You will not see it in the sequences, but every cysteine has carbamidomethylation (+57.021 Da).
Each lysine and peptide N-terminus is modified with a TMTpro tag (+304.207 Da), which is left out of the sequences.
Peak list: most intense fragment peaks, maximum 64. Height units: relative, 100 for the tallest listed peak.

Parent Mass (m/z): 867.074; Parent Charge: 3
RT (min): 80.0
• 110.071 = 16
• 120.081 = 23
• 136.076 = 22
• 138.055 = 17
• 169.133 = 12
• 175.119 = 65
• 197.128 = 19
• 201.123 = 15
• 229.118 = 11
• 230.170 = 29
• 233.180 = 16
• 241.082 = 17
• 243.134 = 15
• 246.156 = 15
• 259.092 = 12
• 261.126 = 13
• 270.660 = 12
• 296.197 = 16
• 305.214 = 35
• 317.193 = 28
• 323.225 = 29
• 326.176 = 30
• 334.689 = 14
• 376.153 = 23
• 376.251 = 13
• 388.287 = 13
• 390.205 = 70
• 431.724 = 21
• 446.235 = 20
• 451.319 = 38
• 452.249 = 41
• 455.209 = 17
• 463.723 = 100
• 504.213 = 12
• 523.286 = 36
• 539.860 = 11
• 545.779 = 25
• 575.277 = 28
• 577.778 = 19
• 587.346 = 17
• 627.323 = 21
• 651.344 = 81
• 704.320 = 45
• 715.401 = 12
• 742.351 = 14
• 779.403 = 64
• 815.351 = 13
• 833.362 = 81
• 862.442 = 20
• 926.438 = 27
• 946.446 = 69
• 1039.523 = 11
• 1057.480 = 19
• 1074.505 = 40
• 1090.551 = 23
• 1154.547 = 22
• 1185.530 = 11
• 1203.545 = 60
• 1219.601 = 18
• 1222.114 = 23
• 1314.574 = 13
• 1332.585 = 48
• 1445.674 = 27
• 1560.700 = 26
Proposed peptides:
  M(+15.99)AQQM(+15.99)LDLEEQLEEEEAAR - 0.99
Chemical formula: C100[13C]7H176N26[15N]2O42S2 | Theoretical neutral mass: 2598.2114 Da | Matched intensity: 63% | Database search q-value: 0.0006 | Protein: Myosin-11 (MYH11, P35749) | Location: 948-966 | Organism: Homo sapiens
What each peak is:
• 110.071 = 16 = unknown
• 120.081 = 23 = unknown
• 136.076 = 22 = unknown
• 138.055 = 17 = unknown
• 169.133 = 12 = unknown
• 175.119 = 65 = y1
• 197.128 = 19 = unknown
• 201.123 = 15 = internal LD-28
• 229.118 = 11 = internal LD
• 230.170 = 29 = unknown
• 233.180 = 16 = unknown
• 241.082 = 17 = internal EE-18
• 243.134 = 15 = internal LE
• 246.156 = 15 = y2
• 259.092 = 12 = internal EE
• 261.126 = 13 = internal M(+15.99)L
• 270.660 = 12 = unknown
• 296.197 = 16 = unknown
• 305.214 = 35 = cleaved tag
• 317.193 = 28 = y3
• 323.225 = 29 = unknown
• 326.176 = 30 = unknown
• 334.689 = 14 = unknown
• 376.153 = 23 = internal M(+15.99)LD
• 376.251 = 13 = unknown
• 388.287 = 13 = unknown
• 390.205 = 70 = unknown
• 431.724 = 21 = unknown
• 446.235 = 20 = y4
• 451.319 = 38 = unknown
• 452.249 = 41 = b1
• 455.209 = 17 = unknown
• 463.723 = 100 = unknown
• 504.213 = 12 = internal QM(+15.99)LD
• 523.286 = 36 = b2
• 539.860 = 11 = unknown
• 545.779 = 25 = unknown
• 575.277 = 28 = y5
• 577.778 = 19 = unknown
• 587.346 = 17 = b3-64
• 627.323 = 21 = unknown
• 651.344 = 81 = b3
• 704.320 = 45 = y6
• 715.401 = 12 = b4-64
• 742.351 = 14 = unknown
• 779.403 = 64 = b4
• 815.351 = 13 = y7-18
• 833.362 = 81 = y7
• 862.442 = 20 = b5-64
• 926.438 = 27 = b5
• 946.446 = 69 = y8
• 1039.523 = 11 = b6
• 1057.480 = 19 = y9-17
• 1074.505 = 40 = y9
• 1090.551 = 23 = b7-64
• 1154.547 = 22 = b7
• 1185.530 = 11 = y10-18
• 1203.545 = 60 = y10
• 1219.601 = 18 = unknown
• 1222.114 = 23 = unknown
• 1314.574 = 13 = y11-18
• 1332.585 = 48 = y11
• 1445.674 = 27 = y12
• 1560.700 = 26 = y13

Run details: Material from Homo sapiens was analysed. The protein sample was treated with trypsin for digestion. Which instrument and fragmentation? Orbitrap Exploris 480 and HCD.